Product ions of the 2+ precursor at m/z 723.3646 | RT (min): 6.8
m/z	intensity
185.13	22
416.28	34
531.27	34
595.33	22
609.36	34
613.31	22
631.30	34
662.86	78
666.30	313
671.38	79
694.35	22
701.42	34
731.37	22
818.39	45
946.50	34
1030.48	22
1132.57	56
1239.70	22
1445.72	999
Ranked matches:
1) IAEGEKSEADLQR, 0.90
Mods: none
Theoretical neutral mass: 1444.7158 Da
Precursor error: -0.8 ppm
Share of listed intensity explained: 64%
Bonds covered: 6 of 12
Neutral mass: 1444.715 Da
Residues the ladder does not order: I1-A2, G4-E5, E8-D10, L11-R13
Fragment matches: 185.13 -> b2; 631.30 -> y11(2+); 731.37 -> y6; 818.39 -> y7; 946.50 -> y8; 1030.48 -> b10; 1132.57 -> y10; 1445.72 -> precursor

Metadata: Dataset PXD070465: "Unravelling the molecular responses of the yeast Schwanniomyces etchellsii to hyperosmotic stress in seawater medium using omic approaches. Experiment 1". Recorded for this sample: organism: Schwanniomyces etchellsii; strain: CECT 11406; material: yeast cells. Proteolysis: trypsin. These spectra were measured on TripleTOF 6600+.